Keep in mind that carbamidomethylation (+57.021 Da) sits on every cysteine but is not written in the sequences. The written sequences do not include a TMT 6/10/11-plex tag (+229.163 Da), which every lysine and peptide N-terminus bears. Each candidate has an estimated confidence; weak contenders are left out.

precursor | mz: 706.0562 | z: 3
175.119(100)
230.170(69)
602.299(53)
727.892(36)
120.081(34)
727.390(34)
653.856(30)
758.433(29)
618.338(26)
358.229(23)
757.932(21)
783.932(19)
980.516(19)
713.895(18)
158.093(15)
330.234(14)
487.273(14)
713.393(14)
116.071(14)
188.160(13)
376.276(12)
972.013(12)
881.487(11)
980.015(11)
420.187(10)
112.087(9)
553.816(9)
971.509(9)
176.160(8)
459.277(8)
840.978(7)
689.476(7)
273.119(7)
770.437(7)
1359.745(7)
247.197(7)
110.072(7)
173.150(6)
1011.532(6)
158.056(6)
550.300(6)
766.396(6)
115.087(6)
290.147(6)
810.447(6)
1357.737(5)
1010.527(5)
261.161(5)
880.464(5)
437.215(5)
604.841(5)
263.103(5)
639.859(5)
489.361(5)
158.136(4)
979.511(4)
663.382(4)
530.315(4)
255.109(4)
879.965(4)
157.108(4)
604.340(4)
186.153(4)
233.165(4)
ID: QEDFKEAFLLFDR
ID confidence: almost certain, 99%
Modified residues: only the fixed ones; Molecular formula: C93[13C]8H152N20[15N]2O27; Explained intensity: 73%; Bond coverage: 11 of 12; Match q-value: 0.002; Source protein: Myosin light chain 1/3, skeletal muscle isoform (Myl1, P05977); Position in protein: 46-58; Species: Mus musculus; Measured neutral mass: 2115.147 Da; Termini: one end was not made by the enzyme
Interpreted peaks:
112.087 imm. R-NH3
120.081 imm. F
157.108 y1-H2O
158.093 y1-NH3
175.119 y1
230.170 intact tag
233.165 int. FL-CO
261.161 int. FL
263.103 int. DF
273.119 y2-NH3
290.147 y2
330.234 a1
358.229 b1
420.187 y3-NH3
437.215 y3
459.277 a2
487.273 b2
550.300 y4
553.816 b5²⁺
602.299 b3
618.338 b6²⁺
653.856 b7²⁺
663.382 y5
727.390 b8²⁺
727.892 b8²⁺ iso1
757.932 y10²⁺
758.433 y10²⁺ iso1
783.932 b9²⁺
810.447 y6
879.965 y12²⁺
880.464 y12²⁺ iso1
881.487 y7
1010.527 y8
1011.532 y8 iso1

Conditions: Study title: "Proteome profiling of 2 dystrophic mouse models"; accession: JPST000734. The sample was taken from Mus musculus. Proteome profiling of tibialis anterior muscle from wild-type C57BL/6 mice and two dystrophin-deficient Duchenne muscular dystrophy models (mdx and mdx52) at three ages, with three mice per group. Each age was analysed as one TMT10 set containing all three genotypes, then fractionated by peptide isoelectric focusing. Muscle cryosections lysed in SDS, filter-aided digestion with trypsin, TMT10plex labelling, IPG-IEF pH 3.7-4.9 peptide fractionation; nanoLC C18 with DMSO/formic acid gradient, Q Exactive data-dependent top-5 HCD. Protease for the digest: trypsin. Acquisition details: instrument Q Exactive, fragmentation HCD.